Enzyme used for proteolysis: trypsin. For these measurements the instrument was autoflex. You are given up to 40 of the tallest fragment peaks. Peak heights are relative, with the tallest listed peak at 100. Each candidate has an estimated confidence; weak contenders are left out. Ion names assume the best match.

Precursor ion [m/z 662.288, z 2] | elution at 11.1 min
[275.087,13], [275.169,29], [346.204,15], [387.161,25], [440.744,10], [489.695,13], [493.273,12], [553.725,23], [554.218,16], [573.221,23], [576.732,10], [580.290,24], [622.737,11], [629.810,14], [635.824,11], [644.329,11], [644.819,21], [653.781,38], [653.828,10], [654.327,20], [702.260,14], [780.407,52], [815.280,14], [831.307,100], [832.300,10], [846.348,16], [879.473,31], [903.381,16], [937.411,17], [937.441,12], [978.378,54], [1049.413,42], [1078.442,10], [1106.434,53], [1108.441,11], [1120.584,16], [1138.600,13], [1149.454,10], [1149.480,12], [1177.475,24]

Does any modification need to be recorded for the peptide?
None to report.

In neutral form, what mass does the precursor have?
1322.561 Da, from (m/z − 1.00728) × 2.

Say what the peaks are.
275.169: y_3, 346.204: y_4, 387.161: b_3, 489.695: b_8²⁺, 493.273: y_5, 553.725: b_10²⁺, 573.221: b_5, 653.781: precursor-NH3²⁺, 702.260: b_6, 831.307: b_7, 937.441: y_9, 978.378: b_8, 1049.413: b_9, 1078.442: a_10, 1106.434: b_10, 1149.480: y_11-H2O, 1177.475: b_11

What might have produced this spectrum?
{"RDDGEEEFAGAK": 0.99}

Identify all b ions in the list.
b3, b5, b6, b7, b8, b9, b10 and b11.